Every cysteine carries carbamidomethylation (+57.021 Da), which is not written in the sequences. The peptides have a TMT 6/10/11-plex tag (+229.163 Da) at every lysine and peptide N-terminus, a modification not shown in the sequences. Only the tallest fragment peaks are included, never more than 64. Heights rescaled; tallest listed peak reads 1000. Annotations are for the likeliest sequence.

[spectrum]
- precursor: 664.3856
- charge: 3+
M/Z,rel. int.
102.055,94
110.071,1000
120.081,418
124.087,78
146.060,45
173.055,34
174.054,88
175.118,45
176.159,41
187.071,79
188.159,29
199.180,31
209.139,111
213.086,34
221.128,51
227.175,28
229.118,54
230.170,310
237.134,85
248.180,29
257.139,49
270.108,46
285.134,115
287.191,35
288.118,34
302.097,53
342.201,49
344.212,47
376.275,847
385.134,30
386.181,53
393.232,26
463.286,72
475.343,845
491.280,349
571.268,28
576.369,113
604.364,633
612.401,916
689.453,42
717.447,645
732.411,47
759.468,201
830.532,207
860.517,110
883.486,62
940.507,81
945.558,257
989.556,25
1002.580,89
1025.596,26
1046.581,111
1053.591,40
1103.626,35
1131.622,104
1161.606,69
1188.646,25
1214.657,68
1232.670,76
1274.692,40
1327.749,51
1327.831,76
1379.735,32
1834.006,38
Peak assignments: 102.055 -> immonium E; 110.071 -> immonium H; 120.081 -> immonium F; 173.055 -> internal DG; 187.071 -> internal GE; 199.180 -> internal IL-CO; 209.139 -> internal HV-CO; 227.175 -> internal IL; 229.118 -> internal LD; 230.170 -> intact tag; 237.134 -> internal HV; 257.139 -> internal FH-CO; 270.108 -> internal GET-H2O; 285.134 -> internal FH; 287.191 -> b1+; 288.118 -> internal GET; 302.097 -> internal DGE; 342.201 -> internal LLD; 344.212 -> b2+; 376.275 -> y1+; 386.181 -> internal TFH; 463.286 -> a3+; 475.343 -> y2+; 491.280 -> b3+; 576.369 -> a4+; 604.364 -> b4+; 612.401 -> y3+; 689.453 -> a5+; 717.447 -> b5+; 759.468 -> y4+; 830.532 -> b6+; 860.517 -> y5+; 945.558 -> b7+; 989.556 -> y6+; 1002.580 -> b8+; 1046.581 -> y7+; 1103.626 -> a9+; 1131.622 -> b9+; 1161.606 -> y8+; 1214.657 -> b10-H2O+; 1232.670 -> b10+; 1274.692 -> y9+; 1379.735 -> b11+
Rank 1: GGFILLDGETFHVK
ID confidence: 0.99
Close rivals: -
Modifications: only the fixed ones | Formula: C88[13C]8H149N19[15N]2O24 | Theoretical neutral mass: 1990.1293 Da | Backbone bonds with an ion: 13 of 13 | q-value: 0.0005 | Protein match: Methanethiol oxidase (NEMVEDRAFT_v1g105540, A7S5L3) | Measured neutral mass: 1990.135 Da

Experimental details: The biological source of the sample is Nematostella vectensis. The sample: material: decellularized mesoglea (extracellular matrix). Digestion enzyme: trypsin. Instrument for these spectra: Q Exactive.